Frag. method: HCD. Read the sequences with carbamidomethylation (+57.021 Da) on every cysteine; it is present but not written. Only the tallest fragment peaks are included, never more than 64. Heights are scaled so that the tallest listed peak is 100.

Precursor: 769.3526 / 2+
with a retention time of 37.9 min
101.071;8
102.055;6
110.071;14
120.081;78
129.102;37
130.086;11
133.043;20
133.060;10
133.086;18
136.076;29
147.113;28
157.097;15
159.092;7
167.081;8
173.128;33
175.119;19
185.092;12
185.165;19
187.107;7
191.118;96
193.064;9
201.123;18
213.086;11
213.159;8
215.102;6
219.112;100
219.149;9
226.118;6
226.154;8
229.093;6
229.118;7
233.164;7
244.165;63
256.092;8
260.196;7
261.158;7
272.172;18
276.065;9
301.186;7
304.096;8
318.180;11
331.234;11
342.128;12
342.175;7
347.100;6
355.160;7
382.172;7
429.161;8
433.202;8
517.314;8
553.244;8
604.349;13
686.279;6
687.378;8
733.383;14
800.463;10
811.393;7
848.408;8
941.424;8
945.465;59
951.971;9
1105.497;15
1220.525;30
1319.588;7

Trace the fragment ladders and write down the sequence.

The precursor ion (m/z 769.3526, charge 2+) has a neutral mass of 1536.691 Da.

y series from the C-terminal end, starting value H2O + H+ (19.018):
y1 147.113: +128.095 = K
y2 260.196: +113.083 = L/I
y3 331.234: +71.038 = A
y4 517.314: +186.080 = W
y5 604.349: +87.035 = S
y6 733.383: +129.034 = E
y7 848.408: +115.025 = D
y8 945.465: +97.057 = P
y9 1105.497: +160.032 = C(+57.02)
y10 1220.525: +115.028 = D
y11 1319.588: +99.063 = V
From the final y ion to the whole peptide (MH+): 218.11 = a gap that fits A + F (order open)

b series read N-terminus first; origin at a proton (1.007):
b2 219.112: +218.105 = a gap that fits A + F (order open)
b3 318.180: +99.068 = V
b4 433.202: +115.022 = D

The steps fix <gap 218.105>VDCPDESWALK, where a mass stands for residues that they leave open. Each L may be isoleucine.

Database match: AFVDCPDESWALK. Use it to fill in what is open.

Gap 218.105 -> AF (218.106)
Whole peptide: calculated 1536.692 Da, measured 1536.691.

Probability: 99%
Peak identities: 219.112: b2 | 191.118: a2 | 120.081: F immonium | 945.465: y8 | 129.102: y1-H2O | 1220.525: y10 | 147.113: y1 | 133.043: C(cam) immonium | 1105.497: y9 | 733.383: y6 | 604.349: y5 | 342.128: internal PDE | 185.092: internal PD-CO | 318.180: b3 | 130.086: y1-NH3 | 331.234: y3 | 213.086: internal PD | 276.065: internal DC | 553.244: y9++ | 517.314: y4 | 433.202: b4 | 848.408: y7 | 429.161: internal PDES | 187.107: internal VD-CO | 1319.588: y11 | 159.092: W immonium | 260.196: y2 | 102.055: E immonium | 686.279: internal PDESWA | 215.102: internal VD